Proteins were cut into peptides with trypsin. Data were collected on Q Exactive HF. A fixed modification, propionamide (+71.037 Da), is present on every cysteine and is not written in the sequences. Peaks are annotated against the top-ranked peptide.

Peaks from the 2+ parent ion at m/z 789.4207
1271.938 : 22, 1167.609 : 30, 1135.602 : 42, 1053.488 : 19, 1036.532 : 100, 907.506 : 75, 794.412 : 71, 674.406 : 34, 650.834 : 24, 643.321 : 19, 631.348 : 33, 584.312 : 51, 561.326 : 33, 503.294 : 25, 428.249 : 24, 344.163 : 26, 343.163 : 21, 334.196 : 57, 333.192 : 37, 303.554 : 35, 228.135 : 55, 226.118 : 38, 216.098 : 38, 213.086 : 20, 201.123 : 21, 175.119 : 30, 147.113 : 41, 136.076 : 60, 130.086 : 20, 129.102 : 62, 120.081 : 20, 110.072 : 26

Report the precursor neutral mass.
By the relation M = (m/z − 1.00728) × 2, M is 1576.827 Da.

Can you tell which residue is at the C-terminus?
R (arginine).

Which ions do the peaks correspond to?
175.119 -> y1 +R | 503.294 -> y4 +SLQ | 631.348 -> y5 +Q | 794.412 -> y6 +Y | 907.506 -> y7 +L | 1036.532 -> y8 +E | 1135.602 -> y9 +V | 228.135 -> b2 +LN | 201.123 -> internal SL | 216.098 -> internal NT | 343.163 -> internal NVE | 136.076 -> Y immonium

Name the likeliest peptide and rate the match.
LNTNVELYQSLQR (very strong)

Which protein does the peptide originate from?
Mitochondrial intermediate peptidase (MIPEP, A0AAA9SQY1), residues 284 to 296.

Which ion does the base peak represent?
What appears at m/z 1036.532 is y8, namely the last 8 residues (ELYQSLQR), charge 1+.

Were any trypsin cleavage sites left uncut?
No missed sites.

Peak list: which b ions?
b2.